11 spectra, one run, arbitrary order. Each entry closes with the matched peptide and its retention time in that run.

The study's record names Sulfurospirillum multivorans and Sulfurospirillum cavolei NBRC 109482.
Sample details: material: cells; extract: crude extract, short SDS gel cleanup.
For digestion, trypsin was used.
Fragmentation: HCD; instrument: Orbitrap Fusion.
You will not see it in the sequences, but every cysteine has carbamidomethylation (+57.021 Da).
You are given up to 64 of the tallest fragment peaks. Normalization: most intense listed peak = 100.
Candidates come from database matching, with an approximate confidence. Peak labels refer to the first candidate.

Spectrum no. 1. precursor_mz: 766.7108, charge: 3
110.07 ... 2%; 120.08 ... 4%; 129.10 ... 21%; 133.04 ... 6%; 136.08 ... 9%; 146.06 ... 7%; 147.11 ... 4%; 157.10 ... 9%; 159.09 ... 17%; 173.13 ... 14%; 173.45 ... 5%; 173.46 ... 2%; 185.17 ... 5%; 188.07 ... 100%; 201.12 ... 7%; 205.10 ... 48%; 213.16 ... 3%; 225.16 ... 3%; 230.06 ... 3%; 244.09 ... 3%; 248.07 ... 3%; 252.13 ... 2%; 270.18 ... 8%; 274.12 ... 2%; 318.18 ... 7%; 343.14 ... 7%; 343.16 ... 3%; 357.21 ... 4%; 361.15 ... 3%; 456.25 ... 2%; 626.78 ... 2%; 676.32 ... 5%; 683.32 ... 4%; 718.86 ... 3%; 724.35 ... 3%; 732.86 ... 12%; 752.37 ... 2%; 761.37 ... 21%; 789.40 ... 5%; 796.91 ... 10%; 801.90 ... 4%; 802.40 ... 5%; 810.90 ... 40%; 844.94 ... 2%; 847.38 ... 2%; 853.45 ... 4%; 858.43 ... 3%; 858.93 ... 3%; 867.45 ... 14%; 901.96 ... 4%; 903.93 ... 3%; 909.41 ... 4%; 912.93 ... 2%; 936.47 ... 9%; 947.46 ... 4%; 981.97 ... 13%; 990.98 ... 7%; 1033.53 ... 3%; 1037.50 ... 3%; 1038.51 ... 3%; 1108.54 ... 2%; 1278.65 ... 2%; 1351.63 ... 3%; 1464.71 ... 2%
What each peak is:
  205.10 y1
  318.18 y2
  157.10 b2
  270.18 b3
  357.21 b4
  909.41 b9
  1037.50 b10
  1108.54 b11
  1278.65 b13
  761.37 b16++
  810.90 b17++
  867.45 b18++
  947.46 b19++
  990.98 b20++
  752.37 b16-H2O++
  801.90 b17-H2O++
  802.40 b17-NH3++
  858.93 b18-NH3++
  981.97 b20-H2O++
  1038.51 b21-H2O++
  129.10 a2
  173.13 internal LS-CO
  185.17 internal VL-CO
  201.12 internal LS
  213.16 internal VL
  230.06 internal CS-H2O
  244.09 internal GGE
  248.07 internal CS
  274.12 internal IC
  343.14 internal ICS-H2O
  343.16 internal GGEV
  361.15 internal ICS
  110.07 immonium H
  133.04 immonium C(cam)
  159.09 immonium W
Sequence: GVLSNDDAHKAGLGGEVICSIW, probability 0.95
Recorded at 72.9 min

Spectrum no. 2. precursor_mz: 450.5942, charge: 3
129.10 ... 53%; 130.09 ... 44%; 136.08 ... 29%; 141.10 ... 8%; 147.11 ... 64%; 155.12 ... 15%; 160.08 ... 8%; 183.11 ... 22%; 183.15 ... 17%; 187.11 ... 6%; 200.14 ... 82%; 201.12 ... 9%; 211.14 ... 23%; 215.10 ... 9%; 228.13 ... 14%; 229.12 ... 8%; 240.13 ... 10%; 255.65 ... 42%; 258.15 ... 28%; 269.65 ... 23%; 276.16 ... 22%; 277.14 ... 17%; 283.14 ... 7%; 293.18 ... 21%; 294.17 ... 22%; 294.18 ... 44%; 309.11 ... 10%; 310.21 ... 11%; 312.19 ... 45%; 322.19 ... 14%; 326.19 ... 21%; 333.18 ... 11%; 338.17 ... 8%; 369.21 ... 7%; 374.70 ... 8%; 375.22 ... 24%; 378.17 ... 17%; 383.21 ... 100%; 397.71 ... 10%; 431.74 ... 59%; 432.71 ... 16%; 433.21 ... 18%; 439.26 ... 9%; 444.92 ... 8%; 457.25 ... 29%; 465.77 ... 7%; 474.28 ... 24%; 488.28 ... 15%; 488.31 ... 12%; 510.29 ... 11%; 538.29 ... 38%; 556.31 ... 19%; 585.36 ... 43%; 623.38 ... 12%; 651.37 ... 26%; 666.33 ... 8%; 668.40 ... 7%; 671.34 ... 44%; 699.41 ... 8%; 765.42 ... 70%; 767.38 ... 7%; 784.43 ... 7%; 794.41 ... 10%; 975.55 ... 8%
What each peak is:
  147.11 y1
  276.16 y2
  375.22 y3
  488.31 y4
  585.36 y5
  293.18 y5++
  699.41 y6
  294.17 b2
  538.29 b4
  269.65 b4++
  651.37 b5
  326.19 b5++
  765.42 b6
  383.21 b6++
  431.74 b7++
  975.55 b8
  488.28 b8++
  129.10 y1-H2O
  130.09 y1-NH3
  258.15 y2-H2O
  277.14 b2-NH3
  187.11 b3-H2O++
  374.70 b6-NH3++
  510.29 a4
  623.38 a5
  444.92 precursor-NH3+++
  183.15 internal PL-CO
  200.14 internal LN-CO
  201.12 internal VE-CO
  211.14 internal PL
  228.13 internal LN
  229.12 internal VE
  310.21 internal PLV
  439.26 internal PLVE
Sequence: HRPFLNPLVEK, probability 0.99
Recorded at 45.5 min

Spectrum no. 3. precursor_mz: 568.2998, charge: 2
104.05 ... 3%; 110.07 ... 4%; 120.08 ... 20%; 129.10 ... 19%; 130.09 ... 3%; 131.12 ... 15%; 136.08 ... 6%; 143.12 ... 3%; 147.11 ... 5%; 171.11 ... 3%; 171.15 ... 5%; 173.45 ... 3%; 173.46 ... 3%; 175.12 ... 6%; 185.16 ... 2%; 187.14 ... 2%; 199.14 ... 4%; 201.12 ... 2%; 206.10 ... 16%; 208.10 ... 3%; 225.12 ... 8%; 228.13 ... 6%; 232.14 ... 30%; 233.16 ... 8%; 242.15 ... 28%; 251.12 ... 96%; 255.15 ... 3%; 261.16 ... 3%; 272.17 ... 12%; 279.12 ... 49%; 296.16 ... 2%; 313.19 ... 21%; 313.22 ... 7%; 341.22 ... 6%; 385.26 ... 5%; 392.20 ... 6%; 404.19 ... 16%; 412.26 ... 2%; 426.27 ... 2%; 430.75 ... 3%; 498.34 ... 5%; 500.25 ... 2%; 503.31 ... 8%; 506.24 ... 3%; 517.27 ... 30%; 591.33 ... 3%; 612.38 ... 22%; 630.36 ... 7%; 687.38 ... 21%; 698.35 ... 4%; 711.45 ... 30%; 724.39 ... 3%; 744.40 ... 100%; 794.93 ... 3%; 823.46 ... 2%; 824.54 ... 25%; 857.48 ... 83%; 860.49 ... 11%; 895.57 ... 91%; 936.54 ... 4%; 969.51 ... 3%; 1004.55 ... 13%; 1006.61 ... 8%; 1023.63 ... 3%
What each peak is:
  175.12 y1
  232.14 y2
  404.19 y4
  517.27 y5
  630.36 y6
  687.38 y7
  744.40 y8
  857.48 y9
  1004.55 y10
  279.12 b2
  392.20 b3
  506.24 b5
  500.25 y5-NH3
  251.12 a2
  143.12 internal LG-CO
  171.11 internal LG
  228.13 internal LGG
  233.16 internal FL-CO
  261.16 internal FL
  341.22 internal LGGI
  104.05 immonium M
  120.08 immonium F
Sequence: MFLGGIIGDGR, probability 0.99
Likely co-fragmented peptide: LQALVNLLPR [z=2] - b2 242.15, y2 272.17, b3 313.19, y3 385.26, b4 426.27, y4 498.34, y5 612.38, y6 711.45, y7 824.54, y8 895.57, y9 1023.63
Recorded at 63.3 min

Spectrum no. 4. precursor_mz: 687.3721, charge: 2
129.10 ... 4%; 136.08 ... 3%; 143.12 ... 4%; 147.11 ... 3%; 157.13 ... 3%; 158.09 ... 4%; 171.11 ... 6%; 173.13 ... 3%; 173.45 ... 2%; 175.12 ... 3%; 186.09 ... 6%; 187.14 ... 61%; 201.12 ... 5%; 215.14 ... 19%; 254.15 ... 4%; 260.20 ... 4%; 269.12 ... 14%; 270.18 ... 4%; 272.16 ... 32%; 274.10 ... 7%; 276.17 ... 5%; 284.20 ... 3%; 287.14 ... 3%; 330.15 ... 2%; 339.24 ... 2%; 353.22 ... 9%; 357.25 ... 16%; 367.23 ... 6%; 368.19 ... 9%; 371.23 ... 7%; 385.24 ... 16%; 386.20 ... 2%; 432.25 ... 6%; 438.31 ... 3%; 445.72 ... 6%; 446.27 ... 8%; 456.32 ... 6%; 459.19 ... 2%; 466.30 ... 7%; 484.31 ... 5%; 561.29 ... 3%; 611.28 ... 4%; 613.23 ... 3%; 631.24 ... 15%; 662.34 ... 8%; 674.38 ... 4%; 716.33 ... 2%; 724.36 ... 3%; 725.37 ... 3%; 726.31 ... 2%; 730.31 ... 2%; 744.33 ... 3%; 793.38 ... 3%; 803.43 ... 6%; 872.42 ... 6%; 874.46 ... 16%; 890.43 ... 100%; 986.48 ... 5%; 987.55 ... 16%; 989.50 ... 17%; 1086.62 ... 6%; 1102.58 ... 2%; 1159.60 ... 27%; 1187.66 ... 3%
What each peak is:
  147.11 y1
  260.20 y2
  432.25 y4
  561.29 y5
  662.34 y6
  793.38 y7
  890.43 y8
  445.72 y8++
  989.50 y9
  1102.58 y10
  1159.60 y11
  215.14 b2
  272.16 b3
  385.24 b4
  484.31 b5
  129.10 y1-H2O
  872.42 y8-H2O
  254.15 b3-H2O
  367.23 b4-H2O
  466.30 b5-H2O
  187.14 a2
  357.25 a4
  456.32 a5
  143.12 internal IG-CO
  171.11 internal IG
  270.18 internal GLV
  284.20 internal IGL
  330.15 internal PMT
  459.19 internal PMTE
  631.24 internal PMTEGD
Sequence: TIGLVPMTEGDLK, probability 0.99
Recorded at 56.2 min

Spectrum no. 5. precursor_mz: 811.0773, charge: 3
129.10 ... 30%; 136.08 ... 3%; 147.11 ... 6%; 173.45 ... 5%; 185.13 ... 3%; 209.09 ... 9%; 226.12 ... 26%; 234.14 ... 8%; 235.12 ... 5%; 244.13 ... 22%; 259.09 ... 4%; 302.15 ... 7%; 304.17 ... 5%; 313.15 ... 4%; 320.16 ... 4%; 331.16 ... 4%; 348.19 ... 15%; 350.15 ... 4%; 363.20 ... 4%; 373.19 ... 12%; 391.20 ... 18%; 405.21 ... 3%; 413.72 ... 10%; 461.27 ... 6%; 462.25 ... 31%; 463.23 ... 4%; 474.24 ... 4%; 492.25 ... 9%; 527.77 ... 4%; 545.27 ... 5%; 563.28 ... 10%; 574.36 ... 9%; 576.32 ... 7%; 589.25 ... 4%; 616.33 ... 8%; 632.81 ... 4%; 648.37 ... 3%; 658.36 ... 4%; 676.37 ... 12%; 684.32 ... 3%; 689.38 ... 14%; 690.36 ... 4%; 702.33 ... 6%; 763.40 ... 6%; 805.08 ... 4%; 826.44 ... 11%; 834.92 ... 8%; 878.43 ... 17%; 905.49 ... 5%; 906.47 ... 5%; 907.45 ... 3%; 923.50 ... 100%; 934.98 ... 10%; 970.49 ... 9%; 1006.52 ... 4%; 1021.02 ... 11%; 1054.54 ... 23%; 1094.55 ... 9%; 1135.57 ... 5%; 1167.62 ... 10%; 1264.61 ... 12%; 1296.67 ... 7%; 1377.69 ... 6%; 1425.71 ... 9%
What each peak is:
  147.11 y1
  234.14 y2
  348.19 y3
  461.27 y4
  574.36 y5
  689.38 y6
  826.44 y7
  413.72 y7++
  923.50 y8
  462.25 y8++
  1054.54 y9
  527.77 y9++
  1167.62 y10
  1296.67 y11
  1425.71 y12
  834.92 y15++
  878.43 y16++
  934.98 y17++
  970.49 y18++
  1021.02 y19++
  1094.55 y20++
  244.13 b2
  391.20 b3
  492.25 b4
  563.28 b5
  676.37 b6
  763.40 b7
  907.45 b9
  1006.52 b10
  1135.57 b11
  1264.61 b12
  632.81 b12++
  1377.69 b13
  129.10 y1-H2O
  331.16 y3-NH3
  405.21 y7-NH3++
  905.49 y8-H2O
  906.47 y8-NH3
  226.12 b2-H2O
  373.19 b3-H2O
  474.24 b4-H2O
  545.27 b5-H2O
  658.36 b6-H2O
  363.20 a3
  648.37 a6
  805.08 precursor-H2O+++
  185.13 internal AL
  235.12 internal PH
  259.09 internal EE
  302.15 internal FTA-H2O
  320.16 internal FTA
  350.15 internal PHD
  463.23 internal PHDL
  576.32 internal PHDLI
  690.36 internal PHDLIN
Sequence: DKFTALSGSVEELMPHDLINSK, probability 0.99
Recorded at 71.1 min

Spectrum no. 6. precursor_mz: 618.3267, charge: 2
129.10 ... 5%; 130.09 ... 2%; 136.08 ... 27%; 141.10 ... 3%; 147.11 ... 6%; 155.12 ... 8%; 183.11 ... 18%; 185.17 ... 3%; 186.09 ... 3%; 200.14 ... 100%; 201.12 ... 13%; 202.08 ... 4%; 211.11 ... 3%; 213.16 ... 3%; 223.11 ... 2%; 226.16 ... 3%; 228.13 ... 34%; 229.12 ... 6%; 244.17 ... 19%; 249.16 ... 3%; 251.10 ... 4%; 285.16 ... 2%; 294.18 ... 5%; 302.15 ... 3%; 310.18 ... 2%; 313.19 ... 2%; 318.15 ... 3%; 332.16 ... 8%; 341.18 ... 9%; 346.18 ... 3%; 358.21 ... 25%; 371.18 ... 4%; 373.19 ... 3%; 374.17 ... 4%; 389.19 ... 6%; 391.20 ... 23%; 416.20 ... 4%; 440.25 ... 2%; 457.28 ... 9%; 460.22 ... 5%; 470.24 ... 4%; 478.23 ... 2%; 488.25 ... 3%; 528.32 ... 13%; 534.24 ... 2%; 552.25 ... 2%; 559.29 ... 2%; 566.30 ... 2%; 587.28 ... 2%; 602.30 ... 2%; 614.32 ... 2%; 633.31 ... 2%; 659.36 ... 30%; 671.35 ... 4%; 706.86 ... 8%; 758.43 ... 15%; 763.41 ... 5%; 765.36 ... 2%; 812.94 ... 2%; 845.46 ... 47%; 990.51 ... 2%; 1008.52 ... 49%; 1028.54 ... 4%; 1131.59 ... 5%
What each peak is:
  147.11 y1
  244.17 y2
  358.21 y3
  457.28 y4
  528.32 y5
  659.36 y6
  758.43 y7
  845.46 y8
  1008.52 y9
  228.13 b2
  391.20 b3
  478.23 b4
  129.10 y1-H2O
  130.09 y1-NH3
  226.16 y2-H2O
  341.18 y3-NH3
  440.25 y4-NH3
  990.51 y9-H2O
  211.11 b2-NH3
  373.19 b3-H2O
  374.17 b3-NH3
  460.22 b4-H2O
  559.29 b5-H2O
  200.14 a2
  223.11 internal YS-CO
  251.10 internal YS
  285.16 internal AVN
  302.15 internal VMA
  318.15 internal SVM
  389.19 internal SVMA
  416.20 internal MAVN
  136.08 immonium Y
Sequence: NLYSVMAVNPK, probability 0.99
Recorded at 47.0 min

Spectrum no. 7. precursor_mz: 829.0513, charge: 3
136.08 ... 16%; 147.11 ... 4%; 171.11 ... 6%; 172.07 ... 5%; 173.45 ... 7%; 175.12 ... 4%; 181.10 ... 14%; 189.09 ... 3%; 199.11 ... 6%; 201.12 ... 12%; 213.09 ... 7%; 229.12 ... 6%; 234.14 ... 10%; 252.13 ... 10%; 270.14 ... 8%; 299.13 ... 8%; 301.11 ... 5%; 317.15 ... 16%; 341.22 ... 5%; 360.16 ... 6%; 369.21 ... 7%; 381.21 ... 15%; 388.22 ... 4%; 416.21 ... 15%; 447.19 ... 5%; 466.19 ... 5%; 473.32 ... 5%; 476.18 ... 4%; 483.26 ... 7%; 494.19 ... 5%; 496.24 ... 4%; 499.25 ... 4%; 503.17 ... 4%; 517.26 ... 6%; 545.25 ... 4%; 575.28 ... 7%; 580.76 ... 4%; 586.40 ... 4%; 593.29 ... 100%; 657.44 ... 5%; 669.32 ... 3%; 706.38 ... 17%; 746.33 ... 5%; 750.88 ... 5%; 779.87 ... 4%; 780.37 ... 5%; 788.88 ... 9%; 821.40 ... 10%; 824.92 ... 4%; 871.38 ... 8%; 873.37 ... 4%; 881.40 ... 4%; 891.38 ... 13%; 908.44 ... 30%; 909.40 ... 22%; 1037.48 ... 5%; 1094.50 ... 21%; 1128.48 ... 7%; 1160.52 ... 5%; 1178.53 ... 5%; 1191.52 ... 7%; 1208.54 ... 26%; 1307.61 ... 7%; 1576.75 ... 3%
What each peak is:
  147.11 y1
  234.14 y2
  381.21 y3
  496.24 y4
  593.29 y5
  706.38 y6
  821.40 y7
  908.44 y8
  1037.48 y9
  1094.50 y10
  1208.54 y11
  1307.61 y12
  1576.75 y15
  788.88 y15++
  189.09 b2
  317.15 b3
  416.21 b4
  517.26 b5
  746.33 b8
  909.40 b9
  1178.53 b12
  575.28 y5-H2O
  1191.52 y11-NH3
  779.87 y15-H2O++
  780.37 y15-NH3++
  299.13 b3-H2O
  499.25 b5-H2O
  891.38 b9-H2O
  1160.52 b12-H2O
  388.22 a4
  881.40 a9
  171.11 internal AV
  172.07 internal NG
  181.10 internal PT-H2O
  199.11 internal PT
  201.12 internal VT
  213.09 internal PD
  229.12 internal DI
  252.13 internal PTA-H2O
  270.14 internal PTA
  301.11 internal NGE
  360.16 internal PDF
  369.21 internal PTAV
  447.19 internal PDFS
  483.26 internal PTAVN
  136.08 immonium Y
Sequence: TSQVTGDGYPTAVNGESDIPDFSK, probability 0.99
Recorded at 56.6 min

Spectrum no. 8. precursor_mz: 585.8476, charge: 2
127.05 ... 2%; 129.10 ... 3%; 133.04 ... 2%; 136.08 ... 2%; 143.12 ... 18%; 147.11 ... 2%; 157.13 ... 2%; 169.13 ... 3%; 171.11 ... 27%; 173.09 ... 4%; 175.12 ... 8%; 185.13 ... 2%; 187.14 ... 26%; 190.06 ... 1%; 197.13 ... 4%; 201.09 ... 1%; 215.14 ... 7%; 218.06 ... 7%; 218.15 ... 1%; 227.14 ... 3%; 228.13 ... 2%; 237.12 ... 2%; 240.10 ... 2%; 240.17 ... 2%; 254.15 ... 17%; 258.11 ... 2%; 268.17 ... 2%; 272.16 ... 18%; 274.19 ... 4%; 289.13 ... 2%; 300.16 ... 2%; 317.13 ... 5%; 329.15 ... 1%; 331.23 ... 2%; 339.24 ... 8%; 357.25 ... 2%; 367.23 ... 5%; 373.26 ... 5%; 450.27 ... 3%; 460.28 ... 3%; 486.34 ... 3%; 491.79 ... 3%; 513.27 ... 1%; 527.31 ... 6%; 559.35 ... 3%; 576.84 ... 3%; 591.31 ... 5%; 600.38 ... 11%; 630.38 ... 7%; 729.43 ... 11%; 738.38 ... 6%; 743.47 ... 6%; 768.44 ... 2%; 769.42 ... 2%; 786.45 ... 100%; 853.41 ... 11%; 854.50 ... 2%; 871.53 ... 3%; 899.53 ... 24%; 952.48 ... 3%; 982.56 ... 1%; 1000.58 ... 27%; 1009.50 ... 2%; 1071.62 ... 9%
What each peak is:
  175.12 y1
  274.19 y2
  373.26 y3
  486.34 y4
  600.38 y5
  729.43 y6
  786.45 y7
  899.53 y8
  450.27 y8++
  1000.58 y9
  1071.62 y10
  171.11 b2
  272.16 b3
  768.44 y7-H2O
  769.42 y7-NH3
  982.56 y9-H2O
  491.79 y9-H2O++
  527.31 y10-H2O++
  254.15 b3-H2O
  367.23 b4-H2O
  143.12 a2
  576.84 precursor-H2O++
  173.09 internal AT
  187.14 internal TI-CO
  197.13 internal TI-H2O
  215.14 internal TI
  228.13 internal NL
  300.16 internal IGE
Sequence: VATIGENLVVR, probability 0.99
Recorded at 44.5 min

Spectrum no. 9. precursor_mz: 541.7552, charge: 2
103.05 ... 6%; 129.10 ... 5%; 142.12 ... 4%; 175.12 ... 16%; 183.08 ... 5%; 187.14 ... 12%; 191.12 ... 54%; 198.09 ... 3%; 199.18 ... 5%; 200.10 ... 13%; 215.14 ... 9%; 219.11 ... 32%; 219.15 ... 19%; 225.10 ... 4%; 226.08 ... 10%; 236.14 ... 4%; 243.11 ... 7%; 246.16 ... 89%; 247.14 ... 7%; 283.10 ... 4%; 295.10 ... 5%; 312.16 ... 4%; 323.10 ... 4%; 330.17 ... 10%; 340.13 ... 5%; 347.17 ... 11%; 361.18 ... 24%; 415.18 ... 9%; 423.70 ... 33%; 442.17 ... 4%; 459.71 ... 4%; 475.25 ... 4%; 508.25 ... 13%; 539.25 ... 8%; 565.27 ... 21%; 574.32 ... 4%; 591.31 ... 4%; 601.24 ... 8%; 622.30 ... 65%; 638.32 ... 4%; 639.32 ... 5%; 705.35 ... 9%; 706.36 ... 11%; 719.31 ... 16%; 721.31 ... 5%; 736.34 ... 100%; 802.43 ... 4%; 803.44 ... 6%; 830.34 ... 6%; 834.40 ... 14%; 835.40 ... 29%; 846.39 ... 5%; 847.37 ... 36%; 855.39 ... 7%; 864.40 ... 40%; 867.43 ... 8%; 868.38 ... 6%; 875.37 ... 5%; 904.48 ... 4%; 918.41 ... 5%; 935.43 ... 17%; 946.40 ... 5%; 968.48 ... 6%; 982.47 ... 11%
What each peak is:
  175.12 y1
  246.16 y2
  361.18 y3
  508.25 y4
  565.27 y5
  622.30 y6
  736.34 y7
  864.40 y8
  935.43 y9
  219.11 b2
  347.17 b3
  719.31 y7-NH3
  846.39 y8-H2O
  847.37 y8-NH3
  423.70 y8-H2O++
  918.41 y9-NH3
  459.71 y9-NH3++
  191.12 a2
  200.10 internal AQ
  243.11 internal QN
Sequence: FAQNGGFDAR, probability 0.99
Recorded at 27.4 min

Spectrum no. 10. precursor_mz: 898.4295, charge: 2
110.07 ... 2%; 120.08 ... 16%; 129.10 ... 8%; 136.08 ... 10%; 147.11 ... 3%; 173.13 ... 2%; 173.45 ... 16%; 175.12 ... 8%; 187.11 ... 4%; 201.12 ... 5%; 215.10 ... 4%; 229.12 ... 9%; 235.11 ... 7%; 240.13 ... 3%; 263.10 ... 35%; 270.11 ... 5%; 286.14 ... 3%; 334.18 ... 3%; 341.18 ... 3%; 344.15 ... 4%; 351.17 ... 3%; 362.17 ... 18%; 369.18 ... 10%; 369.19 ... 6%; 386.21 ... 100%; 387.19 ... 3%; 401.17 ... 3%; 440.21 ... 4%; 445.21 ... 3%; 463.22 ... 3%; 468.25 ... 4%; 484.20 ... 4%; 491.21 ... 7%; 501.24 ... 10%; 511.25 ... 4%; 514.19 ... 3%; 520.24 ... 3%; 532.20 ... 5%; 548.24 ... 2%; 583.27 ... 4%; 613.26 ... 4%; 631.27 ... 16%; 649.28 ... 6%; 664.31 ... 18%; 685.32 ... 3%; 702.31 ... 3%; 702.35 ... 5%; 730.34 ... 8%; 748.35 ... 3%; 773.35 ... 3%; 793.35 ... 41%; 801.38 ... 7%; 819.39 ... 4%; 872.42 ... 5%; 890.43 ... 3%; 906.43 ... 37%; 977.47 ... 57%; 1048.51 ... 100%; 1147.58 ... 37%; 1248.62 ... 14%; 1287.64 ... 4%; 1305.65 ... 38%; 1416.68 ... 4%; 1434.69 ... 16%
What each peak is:
  175.12 y1
  386.21 y3
  501.24 y4
  664.31 y5
  793.35 y6
  906.43 y7
  977.47 y8
  1048.51 y9
  1147.58 y10
  1248.62 y11
  1305.65 y12
  1434.69 y13
  263.10 b2
  362.17 b3
  491.21 b4
  548.24 b5
  649.28 b6
  748.35 b7
  819.39 b8
  890.43 b9
  369.19 y3-NH3
  1287.64 y12-H2O
  1416.68 y13-H2O
  631.27 b6-H2O
  730.34 b7-H2O
  801.38 b8-H2O
  872.42 b9-H2O
  235.11 a2
  334.18 a3
  463.22 a4
  520.24 a5
  173.13 internal TV-CO
  187.11 internal DV-CO
  201.12 internal TV
  215.10 internal DV
  229.12 internal VE
  286.14 internal VEG
  344.15 internal DVE
  387.19 internal VEGT
  401.17 internal DVEG
  120.08 immonium F
  136.08 immonium Y
Sequence: FDVEGTVAAIEYDPNR, probability 0.99
Recorded at 67.6 min

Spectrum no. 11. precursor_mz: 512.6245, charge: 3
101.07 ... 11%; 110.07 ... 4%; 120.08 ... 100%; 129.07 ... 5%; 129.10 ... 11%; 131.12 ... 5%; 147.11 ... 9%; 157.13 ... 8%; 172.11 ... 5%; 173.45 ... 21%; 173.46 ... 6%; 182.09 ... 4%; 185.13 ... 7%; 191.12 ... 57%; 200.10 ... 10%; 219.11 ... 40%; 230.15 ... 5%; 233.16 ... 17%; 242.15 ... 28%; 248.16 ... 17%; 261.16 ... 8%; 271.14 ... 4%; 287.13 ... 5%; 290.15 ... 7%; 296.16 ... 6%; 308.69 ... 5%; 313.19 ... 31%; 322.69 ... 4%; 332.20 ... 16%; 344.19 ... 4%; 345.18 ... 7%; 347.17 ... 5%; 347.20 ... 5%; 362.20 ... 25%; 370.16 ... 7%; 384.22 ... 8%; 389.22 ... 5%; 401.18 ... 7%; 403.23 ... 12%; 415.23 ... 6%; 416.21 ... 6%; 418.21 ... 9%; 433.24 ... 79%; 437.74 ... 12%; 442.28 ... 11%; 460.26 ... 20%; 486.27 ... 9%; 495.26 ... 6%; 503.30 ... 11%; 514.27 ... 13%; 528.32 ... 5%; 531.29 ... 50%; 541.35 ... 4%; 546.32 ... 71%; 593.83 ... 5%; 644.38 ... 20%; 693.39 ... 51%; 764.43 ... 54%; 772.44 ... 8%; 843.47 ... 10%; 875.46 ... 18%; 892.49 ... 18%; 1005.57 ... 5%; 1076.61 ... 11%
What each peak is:
  147.11 y1
  248.16 y2
  362.20 y3
  433.24 y4
  546.32 y5
  693.39 y6
  347.20 y6++
  764.43 y7
  892.49 y8
  1005.57 y9
  1076.61 y10
  219.11 b2
  332.20 b3
  460.26 b4
  531.29 b5
  644.38 b6
  772.44 b7
  843.47 b8
  129.10 y1-H2O
  230.15 y2-H2O
  344.19 y3-H2O
  345.18 y3-NH3
  415.23 y4-H2O
  416.21 y4-NH3
  528.32 y5-H2O
  875.46 y8-NH3
  437.74 y8-H2O++
  593.83 y11-H2O++
  514.27 b5-NH3
  191.12 a2
  503.30 a5
  157.13 internal AI-CO
  172.11 internal QA-CO
  185.13 internal AI
  200.10 internal QA
  233.16 internal FI-CO
  242.15 internal IQ
  261.16 internal FI
  287.13 internal ANT
  313.19 internal IQA
  347.17 internal QAF
  384.22 internal AIQA
  389.22 internal FIQ
  403.23 internal AFIA
  101.07 immonium Q
  120.08 immonium F
Sequence: AFIQAIQAFIANTK, probability 0.99
Recorded at 85.9 min